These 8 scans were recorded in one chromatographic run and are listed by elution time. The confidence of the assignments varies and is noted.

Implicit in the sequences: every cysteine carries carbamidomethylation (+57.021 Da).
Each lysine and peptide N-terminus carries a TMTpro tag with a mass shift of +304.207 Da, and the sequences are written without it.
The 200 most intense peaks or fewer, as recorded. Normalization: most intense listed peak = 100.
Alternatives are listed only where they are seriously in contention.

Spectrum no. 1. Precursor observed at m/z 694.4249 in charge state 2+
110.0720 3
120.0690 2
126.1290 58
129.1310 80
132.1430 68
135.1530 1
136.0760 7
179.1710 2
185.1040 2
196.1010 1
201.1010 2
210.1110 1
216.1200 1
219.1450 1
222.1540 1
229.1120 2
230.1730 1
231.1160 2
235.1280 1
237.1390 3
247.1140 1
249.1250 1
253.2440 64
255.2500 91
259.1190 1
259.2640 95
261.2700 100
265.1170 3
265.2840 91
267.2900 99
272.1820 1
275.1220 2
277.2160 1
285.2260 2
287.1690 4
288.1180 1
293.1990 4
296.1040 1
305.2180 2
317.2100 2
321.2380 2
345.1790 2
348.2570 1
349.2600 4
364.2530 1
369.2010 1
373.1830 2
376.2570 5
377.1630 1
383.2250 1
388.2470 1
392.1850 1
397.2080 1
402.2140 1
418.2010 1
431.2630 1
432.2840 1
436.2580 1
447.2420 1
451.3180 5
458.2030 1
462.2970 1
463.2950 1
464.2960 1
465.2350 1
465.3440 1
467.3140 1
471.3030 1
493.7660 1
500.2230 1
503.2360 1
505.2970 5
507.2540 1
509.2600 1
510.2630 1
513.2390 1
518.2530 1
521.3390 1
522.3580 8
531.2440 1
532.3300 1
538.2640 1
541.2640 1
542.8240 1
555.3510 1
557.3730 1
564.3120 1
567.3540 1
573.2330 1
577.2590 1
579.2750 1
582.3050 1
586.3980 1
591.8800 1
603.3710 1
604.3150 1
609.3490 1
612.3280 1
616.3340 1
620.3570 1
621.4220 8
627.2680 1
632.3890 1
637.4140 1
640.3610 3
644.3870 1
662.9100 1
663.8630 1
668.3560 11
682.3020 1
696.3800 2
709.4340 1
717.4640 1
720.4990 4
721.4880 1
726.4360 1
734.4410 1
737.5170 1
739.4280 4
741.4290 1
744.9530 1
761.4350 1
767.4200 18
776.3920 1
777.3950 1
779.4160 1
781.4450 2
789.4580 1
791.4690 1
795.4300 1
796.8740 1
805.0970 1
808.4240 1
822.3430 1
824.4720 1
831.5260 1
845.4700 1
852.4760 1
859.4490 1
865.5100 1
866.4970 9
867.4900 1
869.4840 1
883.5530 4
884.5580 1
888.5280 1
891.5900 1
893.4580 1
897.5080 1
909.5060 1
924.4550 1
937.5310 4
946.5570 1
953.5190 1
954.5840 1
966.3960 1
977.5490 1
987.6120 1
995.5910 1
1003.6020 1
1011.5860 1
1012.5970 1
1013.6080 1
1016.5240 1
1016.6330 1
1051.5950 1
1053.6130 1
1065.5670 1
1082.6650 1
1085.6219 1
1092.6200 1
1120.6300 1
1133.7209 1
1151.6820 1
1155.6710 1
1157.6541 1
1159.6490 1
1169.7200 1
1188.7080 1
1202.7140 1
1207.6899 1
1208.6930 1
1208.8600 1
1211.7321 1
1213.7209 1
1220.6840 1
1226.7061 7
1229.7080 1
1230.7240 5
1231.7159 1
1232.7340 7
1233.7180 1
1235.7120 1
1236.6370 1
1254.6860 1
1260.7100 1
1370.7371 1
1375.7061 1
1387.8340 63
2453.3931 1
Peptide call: AEYVVAK
ID confidence: 0.90
Precursor mass error: -1.1 ppm
Intensity explained: 35%
Precursor neutral mass: 1386.835 Da
Residues whose order the peaks leave open: none
Marked peaks:
126.1290,reporter
129.1310,reporter
132.1430,reporter
135.1530,reporter
136.0760,immonium Y
348.2570,a1
376.2570,b1
451.3180,y1
505.2970,b2
522.3580,y2
621.4220,y3
640.3610,a3
668.3560,b3
720.4990,y4
739.4280,a4
767.4200,b4
866.4970,b5
883.5530,y5
884.5580,y5 13C
937.5310,b6
995.5910,y6-17
1012.5970,y6
1013.6080,y6 13C
1387.8340,parent

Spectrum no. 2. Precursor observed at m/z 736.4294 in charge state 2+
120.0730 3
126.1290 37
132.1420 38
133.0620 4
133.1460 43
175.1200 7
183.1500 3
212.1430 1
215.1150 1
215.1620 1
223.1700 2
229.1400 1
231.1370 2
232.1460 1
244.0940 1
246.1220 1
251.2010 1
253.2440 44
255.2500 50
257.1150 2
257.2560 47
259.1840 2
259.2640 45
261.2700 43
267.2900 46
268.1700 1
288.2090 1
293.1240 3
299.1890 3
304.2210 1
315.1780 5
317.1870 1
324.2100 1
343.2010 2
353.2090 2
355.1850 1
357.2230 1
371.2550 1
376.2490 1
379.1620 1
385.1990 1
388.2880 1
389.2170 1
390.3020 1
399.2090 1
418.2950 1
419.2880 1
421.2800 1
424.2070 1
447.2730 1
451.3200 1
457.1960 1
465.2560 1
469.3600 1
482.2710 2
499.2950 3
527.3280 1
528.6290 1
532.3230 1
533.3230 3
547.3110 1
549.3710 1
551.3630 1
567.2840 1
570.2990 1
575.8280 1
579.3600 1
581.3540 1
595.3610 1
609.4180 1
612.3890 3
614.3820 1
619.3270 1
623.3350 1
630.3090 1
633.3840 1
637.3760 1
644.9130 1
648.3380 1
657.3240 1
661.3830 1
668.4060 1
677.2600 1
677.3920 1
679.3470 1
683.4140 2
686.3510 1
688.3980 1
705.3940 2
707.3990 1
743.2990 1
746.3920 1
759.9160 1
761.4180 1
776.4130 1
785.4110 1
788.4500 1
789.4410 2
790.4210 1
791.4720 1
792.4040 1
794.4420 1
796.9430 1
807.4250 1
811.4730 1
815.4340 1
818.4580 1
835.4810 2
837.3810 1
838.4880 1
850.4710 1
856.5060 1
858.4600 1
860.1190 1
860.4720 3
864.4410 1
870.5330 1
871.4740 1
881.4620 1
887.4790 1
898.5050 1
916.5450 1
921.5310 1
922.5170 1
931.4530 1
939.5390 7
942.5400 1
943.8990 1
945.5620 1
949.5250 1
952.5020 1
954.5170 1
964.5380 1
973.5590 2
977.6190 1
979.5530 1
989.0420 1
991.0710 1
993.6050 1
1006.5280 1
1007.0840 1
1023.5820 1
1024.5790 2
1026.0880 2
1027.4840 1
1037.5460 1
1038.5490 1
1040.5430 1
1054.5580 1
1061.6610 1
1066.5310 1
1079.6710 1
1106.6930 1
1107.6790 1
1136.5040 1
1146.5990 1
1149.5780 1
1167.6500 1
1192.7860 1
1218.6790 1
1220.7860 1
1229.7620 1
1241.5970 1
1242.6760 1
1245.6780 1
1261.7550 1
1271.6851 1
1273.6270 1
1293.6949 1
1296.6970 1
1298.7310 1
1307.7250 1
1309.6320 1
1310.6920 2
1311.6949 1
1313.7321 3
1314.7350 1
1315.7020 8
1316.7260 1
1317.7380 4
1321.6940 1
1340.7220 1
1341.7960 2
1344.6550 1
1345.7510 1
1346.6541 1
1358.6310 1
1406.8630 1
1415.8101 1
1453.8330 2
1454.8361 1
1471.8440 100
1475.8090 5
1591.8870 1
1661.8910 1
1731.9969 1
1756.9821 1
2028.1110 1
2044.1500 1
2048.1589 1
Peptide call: LDQQALPLGGR
ID confidence: 0.90
Precursor mass error: -2.5 ppm
Intensity explained: 39%
Precursor neutral mass: 1470.844 Da
Residues whose order the peaks leave open: P7-G10
Marked peaks:
126.1290,reporter
132.1420,reporter
133.1460,reporter
175.1200,y1
215.1150,y2-17
390.3020,a1
418.2950,b1
482.2710,y5-17
499.2950,y5
533.3230,b2
595.3610,y6-17
612.3890,y6
633.3840,a3
661.3830,b3
683.4140,y7
789.4410,b4
794.4420,y8-17
811.4730,y8
860.4720,b5
922.5170,y9-17
939.5390,y9
945.5620,a6
973.5590,b6
1037.5460,y10-17
1038.5490,y10-17 13C
1054.5580,y10
1471.8440,parent

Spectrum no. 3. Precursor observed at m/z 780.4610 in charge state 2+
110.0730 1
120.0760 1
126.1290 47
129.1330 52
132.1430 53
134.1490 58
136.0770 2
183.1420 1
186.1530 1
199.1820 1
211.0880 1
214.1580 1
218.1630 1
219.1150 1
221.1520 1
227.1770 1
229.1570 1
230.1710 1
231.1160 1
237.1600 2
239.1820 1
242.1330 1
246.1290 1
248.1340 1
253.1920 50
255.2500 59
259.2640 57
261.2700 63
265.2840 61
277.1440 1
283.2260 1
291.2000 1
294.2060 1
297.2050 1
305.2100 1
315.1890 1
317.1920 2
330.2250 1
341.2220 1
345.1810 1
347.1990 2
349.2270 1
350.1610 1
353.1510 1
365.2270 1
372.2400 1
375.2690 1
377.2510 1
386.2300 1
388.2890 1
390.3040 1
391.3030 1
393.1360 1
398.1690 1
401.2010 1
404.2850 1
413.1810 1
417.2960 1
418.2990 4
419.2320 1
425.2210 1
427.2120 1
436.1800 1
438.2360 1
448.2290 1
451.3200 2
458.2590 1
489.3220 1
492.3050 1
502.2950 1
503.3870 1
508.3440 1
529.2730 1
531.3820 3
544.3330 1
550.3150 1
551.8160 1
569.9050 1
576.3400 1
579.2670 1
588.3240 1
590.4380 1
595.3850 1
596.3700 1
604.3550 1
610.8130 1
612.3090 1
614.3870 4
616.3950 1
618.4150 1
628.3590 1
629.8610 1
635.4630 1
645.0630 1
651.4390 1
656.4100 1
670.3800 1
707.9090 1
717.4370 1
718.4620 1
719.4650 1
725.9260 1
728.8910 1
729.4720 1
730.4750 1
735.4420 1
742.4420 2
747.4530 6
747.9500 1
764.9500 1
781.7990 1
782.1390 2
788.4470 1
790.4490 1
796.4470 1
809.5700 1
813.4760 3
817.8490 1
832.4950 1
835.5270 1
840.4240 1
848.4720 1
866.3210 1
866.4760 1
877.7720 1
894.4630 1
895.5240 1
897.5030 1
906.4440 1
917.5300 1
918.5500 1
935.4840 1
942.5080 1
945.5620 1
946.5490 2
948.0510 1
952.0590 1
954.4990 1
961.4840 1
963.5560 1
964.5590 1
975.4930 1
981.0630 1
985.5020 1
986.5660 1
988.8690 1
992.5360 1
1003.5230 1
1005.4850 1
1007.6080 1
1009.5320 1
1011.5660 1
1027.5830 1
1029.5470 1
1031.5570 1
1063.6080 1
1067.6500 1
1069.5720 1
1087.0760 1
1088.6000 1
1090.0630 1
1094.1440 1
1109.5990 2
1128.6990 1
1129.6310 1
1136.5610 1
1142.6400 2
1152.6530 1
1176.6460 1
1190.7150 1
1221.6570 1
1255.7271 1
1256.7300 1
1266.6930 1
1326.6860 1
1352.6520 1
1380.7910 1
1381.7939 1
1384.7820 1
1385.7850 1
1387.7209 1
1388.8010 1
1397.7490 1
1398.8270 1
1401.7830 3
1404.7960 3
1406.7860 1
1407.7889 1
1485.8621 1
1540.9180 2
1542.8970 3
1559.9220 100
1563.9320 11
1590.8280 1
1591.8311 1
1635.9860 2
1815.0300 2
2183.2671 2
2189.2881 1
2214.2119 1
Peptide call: LLSEAQYK
ID confidence: 0.90
Precursor mass error: -9.1 ppm
Intensity explained: 46%
Precursor neutral mass: 1558.907 Da
Residues whose order the peaks leave open: none
Marked peaks:
126.1290,reporter
129.1330,reporter
132.1430,reporter
134.1490,reporter
136.0770,immonium Y
390.3040,a1
418.2990,b1
451.3200,y1
503.3870,a2
531.3820,b2
596.3700,y2-18
614.3870,y2
618.4150,b3
719.4650,a4
742.4420,y3
747.4530,b4
796.4470,y4-17
813.4760,y4
942.5080,y5
946.5490,b6
1029.5470,y6
1109.5990,b7
1142.6400,y7
1559.9220,parent

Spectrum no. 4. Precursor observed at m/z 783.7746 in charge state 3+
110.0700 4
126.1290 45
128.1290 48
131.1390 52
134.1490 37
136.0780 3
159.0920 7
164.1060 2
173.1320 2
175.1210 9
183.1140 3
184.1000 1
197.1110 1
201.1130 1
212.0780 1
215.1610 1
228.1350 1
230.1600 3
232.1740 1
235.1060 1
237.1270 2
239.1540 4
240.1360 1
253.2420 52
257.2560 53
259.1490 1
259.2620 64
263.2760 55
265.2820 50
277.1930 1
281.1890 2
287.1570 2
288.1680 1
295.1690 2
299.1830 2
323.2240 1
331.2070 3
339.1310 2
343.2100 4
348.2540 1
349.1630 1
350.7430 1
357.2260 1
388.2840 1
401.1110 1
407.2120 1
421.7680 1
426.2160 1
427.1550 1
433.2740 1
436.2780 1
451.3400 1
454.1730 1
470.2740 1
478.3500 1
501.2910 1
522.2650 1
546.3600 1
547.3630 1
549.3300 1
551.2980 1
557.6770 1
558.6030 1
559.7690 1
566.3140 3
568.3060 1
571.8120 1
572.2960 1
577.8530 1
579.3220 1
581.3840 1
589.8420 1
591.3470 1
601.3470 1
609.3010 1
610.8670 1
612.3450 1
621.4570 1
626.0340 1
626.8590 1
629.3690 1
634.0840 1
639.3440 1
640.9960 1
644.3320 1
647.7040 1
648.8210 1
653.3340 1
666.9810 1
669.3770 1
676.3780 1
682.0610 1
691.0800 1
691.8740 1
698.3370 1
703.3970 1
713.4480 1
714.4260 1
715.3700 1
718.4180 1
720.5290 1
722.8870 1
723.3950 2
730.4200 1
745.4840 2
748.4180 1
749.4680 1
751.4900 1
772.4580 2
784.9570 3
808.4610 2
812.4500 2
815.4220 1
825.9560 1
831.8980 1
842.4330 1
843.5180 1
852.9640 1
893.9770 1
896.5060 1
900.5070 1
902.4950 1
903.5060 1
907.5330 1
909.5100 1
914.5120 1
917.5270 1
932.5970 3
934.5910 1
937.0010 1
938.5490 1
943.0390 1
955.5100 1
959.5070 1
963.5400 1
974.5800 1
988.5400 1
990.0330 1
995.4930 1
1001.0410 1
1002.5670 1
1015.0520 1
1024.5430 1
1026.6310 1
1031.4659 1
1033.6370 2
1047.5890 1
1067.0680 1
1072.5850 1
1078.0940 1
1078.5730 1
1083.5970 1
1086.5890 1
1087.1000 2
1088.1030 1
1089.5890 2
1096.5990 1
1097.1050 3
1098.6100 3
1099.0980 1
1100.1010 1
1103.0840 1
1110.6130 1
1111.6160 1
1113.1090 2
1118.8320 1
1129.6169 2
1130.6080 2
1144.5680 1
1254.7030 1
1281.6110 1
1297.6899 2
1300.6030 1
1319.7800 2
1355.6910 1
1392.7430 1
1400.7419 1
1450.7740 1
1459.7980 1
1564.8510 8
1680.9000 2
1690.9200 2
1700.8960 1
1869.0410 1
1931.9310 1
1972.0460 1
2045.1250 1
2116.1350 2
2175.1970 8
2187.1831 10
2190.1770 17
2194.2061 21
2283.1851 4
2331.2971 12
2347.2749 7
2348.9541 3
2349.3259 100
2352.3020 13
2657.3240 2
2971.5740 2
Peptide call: QLNLNNEWTPDKLR
ID confidence: 0.90
Precursor mass error: -3.3 ppm
Intensity explained: 37%
Precursor neutral mass: 2348.302 Da
Residues whose order the peaks leave open: N3-E7, P10-L13
Marked peaks:
126.1290,reporter
128.1290,reporter
131.1390,reporter
134.1490,reporter
159.0920,immonium W
175.1210,y1
433.2740,b1
546.3600,b2
547.3630,b2 13C
601.3470,y7-18^2+
723.3950,y9-17^2+
893.9770,y12-17^2+
902.4950,y12^2+
932.5970,y5
1033.6370,y6
1130.6080,b7
1400.7419,b9-17
2045.1250,b12-17
2175.1970,b13
2349.3259,parent

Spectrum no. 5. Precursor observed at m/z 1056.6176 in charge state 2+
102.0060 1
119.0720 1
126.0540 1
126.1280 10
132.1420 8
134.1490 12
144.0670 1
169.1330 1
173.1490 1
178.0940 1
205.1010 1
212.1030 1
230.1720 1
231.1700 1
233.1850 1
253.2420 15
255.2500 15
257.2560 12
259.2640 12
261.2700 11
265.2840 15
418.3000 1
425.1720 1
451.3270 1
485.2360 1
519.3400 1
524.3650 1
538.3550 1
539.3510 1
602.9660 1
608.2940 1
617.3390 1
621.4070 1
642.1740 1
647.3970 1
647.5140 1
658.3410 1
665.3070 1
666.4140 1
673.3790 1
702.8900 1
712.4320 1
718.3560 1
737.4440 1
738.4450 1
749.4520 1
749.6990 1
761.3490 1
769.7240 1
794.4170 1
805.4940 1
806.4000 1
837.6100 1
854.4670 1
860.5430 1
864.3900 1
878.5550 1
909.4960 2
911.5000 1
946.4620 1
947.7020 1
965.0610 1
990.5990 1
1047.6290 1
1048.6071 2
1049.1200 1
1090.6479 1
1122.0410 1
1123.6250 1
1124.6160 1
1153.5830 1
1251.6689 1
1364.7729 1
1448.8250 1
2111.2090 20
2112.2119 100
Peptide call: LTQTLQTLGDAQSK
ID confidence: 0.60
Precursor neutral mass: 2111.221 Da
Marked peaks:
126.1280,reporter
132.1420,reporter
134.1490,reporter
418.3000,b1
451.3270,y1
519.3400,b2
538.3550,y2
617.3390,y9-18^2+
647.3970,b3
666.4140,y3
737.4440,y4
738.4450,y4 13C
909.4960,y6
1090.6479,b7
1123.6250,y8
1251.6689,y9
1364.7729,y10
2112.2119,parent

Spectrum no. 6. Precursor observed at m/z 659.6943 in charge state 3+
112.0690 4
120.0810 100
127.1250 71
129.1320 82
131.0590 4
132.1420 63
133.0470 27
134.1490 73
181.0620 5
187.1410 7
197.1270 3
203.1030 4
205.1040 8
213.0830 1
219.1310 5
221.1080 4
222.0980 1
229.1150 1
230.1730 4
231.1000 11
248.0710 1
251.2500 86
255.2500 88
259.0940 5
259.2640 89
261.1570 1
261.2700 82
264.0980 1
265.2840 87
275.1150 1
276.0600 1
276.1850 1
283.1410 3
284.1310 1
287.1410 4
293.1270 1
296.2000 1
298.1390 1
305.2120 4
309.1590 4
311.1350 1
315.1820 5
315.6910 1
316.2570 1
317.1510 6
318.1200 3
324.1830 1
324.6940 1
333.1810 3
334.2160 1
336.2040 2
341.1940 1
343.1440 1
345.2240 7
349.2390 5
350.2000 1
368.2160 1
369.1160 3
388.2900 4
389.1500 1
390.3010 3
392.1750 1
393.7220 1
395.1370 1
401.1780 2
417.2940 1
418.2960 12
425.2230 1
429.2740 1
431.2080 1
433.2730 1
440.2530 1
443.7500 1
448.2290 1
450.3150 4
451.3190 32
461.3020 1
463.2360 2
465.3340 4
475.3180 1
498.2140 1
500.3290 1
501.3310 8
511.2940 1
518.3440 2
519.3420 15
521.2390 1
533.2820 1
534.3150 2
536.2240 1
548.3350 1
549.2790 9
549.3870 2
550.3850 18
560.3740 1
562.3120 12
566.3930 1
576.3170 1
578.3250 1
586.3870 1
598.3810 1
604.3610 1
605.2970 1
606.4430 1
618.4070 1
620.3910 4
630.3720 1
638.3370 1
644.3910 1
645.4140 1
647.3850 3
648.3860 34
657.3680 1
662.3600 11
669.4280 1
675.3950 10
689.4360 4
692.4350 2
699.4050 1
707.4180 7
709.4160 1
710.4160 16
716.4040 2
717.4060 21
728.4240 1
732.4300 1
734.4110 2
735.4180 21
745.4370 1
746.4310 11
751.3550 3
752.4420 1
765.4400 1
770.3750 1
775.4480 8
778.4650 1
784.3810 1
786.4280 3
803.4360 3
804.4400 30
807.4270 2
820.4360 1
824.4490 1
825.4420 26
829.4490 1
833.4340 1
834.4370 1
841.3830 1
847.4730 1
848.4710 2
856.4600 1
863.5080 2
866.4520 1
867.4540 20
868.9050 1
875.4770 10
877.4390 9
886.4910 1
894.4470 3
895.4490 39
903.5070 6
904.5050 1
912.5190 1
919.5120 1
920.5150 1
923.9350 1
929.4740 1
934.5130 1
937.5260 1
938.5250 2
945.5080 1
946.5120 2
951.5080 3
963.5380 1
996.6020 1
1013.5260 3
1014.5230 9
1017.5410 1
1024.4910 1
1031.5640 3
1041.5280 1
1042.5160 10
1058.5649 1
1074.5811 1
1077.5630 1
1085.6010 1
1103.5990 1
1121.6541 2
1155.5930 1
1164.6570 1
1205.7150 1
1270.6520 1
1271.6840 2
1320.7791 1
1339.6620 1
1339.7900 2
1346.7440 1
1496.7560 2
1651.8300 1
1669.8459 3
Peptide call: QEIAEAQQLITICR
ID confidence: 0.90
Precursor mass error: -3.8 ppm
Intensity explained: 26%
Precursor neutral mass: 1976.061 Da
Residues whose order the peaks leave open: I12-R14
Marked peaks:
127.1250,reporter
129.1320,reporter
132.1420,reporter
134.1490,reporter
305.2120,intact tag
318.1200,y2-17
431.2080,y3-17
433.2730,b1
448.2290,y3
534.3150,a2
549.2790,y4
562.3120,b2
662.3600,y5
675.3950,b3
728.4240,b4-18
746.4310,b4
775.4480,y6
875.4770,b5
903.5070,y7
904.5050,y7 13C
929.4740,b6-17
946.5120,b6
1014.5230,y8-17
1031.5640,y8
1074.5811,b7
Probably mixed in: LTESCFLDCVK, charge 3, m/z 660.68; its peaks: y1 451.3190, b2 519.3420, y2 550.3850, b3 648.3860, y3 710.4160, b4 735.4180, y4 825.4420, b5 895.4490, y5 938.5250, b6 1042.5160, y6 1085.6010, b7 1155.5930

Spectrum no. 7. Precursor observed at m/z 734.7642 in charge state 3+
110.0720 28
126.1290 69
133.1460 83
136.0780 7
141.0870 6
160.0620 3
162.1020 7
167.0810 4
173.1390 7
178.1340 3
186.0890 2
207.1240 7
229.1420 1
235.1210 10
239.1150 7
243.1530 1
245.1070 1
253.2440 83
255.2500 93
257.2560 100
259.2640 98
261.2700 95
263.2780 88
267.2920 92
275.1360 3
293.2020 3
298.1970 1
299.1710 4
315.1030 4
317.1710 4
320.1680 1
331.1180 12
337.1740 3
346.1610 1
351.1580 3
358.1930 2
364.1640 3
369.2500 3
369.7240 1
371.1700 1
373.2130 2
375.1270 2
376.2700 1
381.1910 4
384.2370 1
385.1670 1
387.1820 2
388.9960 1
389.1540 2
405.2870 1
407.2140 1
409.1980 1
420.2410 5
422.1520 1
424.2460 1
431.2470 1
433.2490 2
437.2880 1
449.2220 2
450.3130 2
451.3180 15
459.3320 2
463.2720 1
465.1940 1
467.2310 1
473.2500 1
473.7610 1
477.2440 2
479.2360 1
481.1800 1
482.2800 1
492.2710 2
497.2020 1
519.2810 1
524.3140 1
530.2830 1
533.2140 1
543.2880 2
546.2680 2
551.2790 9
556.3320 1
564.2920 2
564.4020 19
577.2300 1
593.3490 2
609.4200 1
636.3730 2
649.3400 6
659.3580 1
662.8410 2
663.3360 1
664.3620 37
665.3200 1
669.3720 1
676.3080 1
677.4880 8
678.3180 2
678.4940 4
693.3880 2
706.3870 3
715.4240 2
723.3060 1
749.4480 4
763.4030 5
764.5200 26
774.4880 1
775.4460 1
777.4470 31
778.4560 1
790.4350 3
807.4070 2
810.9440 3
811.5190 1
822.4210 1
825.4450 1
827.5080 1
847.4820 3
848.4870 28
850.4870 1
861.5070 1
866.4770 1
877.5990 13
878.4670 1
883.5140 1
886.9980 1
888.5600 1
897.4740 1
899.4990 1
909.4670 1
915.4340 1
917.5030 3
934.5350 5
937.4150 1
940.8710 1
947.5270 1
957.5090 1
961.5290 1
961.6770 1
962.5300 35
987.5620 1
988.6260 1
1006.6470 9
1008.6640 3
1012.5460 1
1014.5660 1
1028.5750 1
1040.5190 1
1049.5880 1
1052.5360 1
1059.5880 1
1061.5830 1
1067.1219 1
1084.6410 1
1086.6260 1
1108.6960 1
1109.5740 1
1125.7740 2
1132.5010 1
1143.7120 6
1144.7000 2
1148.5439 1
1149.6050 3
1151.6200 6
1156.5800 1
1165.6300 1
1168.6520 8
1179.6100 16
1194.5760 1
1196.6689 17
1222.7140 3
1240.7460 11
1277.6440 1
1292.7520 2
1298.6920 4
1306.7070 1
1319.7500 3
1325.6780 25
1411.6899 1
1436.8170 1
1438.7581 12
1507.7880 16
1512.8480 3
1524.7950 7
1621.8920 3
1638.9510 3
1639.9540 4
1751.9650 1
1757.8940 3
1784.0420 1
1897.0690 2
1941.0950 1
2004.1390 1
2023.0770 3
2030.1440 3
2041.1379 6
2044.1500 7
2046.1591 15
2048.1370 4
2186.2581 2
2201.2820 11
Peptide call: DMLLANPHELSLLK
ID confidence: 0.99
Precursor mass error: -1.4 ppm
Intensity explained: 35%
Precursor neutral mass: 2201.271 Da
Residues whose order the peaks leave open: none
Marked peaks:
110.0720,immonium H
126.1290,reporter
133.1460,reporter
299.1710,LAN internal
420.2410,b1
451.3180,y1
477.2440,PHEL internal
551.2790,b2
564.4020,y2
636.3730,a3
664.3620,b3
677.4880,y3
678.4940,y3 13C
749.4480,a4
763.4030,b11^2+
764.5200,y4
777.4470,b4
778.4560,b4 13C
810.9440,b12-18^2+
848.4870,b5
877.5990,y5
883.5140,y13-17^2+
934.5350,a6
962.5300,b6
988.6260,y6-18
1006.6470,y6
1059.5880,b7
1143.7120,y7
1179.6100,b8-17
1240.7460,y8
1325.6780,b9
1438.7581,b10
1507.7880,b11-18
1751.9650,b13

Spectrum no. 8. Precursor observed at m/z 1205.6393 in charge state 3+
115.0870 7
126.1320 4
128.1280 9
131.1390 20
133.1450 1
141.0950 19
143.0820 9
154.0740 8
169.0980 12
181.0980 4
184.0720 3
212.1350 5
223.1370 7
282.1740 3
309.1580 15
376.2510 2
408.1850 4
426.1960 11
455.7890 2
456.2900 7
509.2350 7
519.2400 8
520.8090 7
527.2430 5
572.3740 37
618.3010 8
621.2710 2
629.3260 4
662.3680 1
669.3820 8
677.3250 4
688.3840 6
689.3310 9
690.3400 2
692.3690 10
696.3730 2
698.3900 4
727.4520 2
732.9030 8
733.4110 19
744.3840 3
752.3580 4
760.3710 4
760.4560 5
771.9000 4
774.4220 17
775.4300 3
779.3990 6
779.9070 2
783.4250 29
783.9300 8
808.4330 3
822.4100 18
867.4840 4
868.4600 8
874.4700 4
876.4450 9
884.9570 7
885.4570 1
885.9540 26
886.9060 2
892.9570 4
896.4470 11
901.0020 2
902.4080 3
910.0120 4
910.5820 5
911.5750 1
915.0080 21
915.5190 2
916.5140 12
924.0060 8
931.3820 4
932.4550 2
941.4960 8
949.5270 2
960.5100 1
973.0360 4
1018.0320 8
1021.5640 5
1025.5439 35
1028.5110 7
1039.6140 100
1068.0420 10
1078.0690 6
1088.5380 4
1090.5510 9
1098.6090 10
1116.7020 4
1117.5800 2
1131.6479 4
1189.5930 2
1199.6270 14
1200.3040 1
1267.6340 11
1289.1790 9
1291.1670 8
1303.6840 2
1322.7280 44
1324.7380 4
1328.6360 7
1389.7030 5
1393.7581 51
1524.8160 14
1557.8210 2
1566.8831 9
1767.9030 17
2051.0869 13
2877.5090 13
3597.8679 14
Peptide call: APVPGALEPDAAATPAIPNPASLTQSLAAVCSPR
ID confidence: 0.99
Precursor mass error: -3.8 ppm
Intensity explained: 43%
Precursor neutral mass: 3613.896 Da
Residues whose order the peaks leave open: P2-V3, P4-L7, P9-A11, A13-T14, P15-A16, P18-N19, P20-A21, S22-L23, S26-L27, C31-R34
Marked peaks:
126.1320,reporter
128.1280,reporter
131.1390,reporter
133.1450,reporter
309.1580,PNP internal
376.2510,b1
426.1960,PDAAA internal
519.2400,y4
527.2430,PDAAAT internal
572.3740,b3
618.3010,y5
689.3310,y6
690.3400,y6 13C
760.3710,y7
779.3990,y15^2+
779.9070,y15^2+ 13C
876.4450,y17-17^2+
884.9570,y17^2+
885.4570,y17^2+ 13C
910.5820,b7
941.4960,y18^2+
960.5100,y9
1025.5439,y20^2+
1039.6140,b8
1088.5380,y10
1189.5930,y11
1199.6270,parent-18^3+
1322.7280,b11
1389.7030,y13
1393.7581,b12
1557.8210,y15

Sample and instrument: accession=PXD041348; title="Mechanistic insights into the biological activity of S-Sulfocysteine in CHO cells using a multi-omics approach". The sample analysed here came from Cricetulus griseus. The sample: run type: fraction series; strain: CHO-K1 GS; material: cells; extract: tryptic peptides, high pH reversed-phase fraction; fraction: fraction 3. For digestion, trypsin was used. The data come from timsTOF Pro.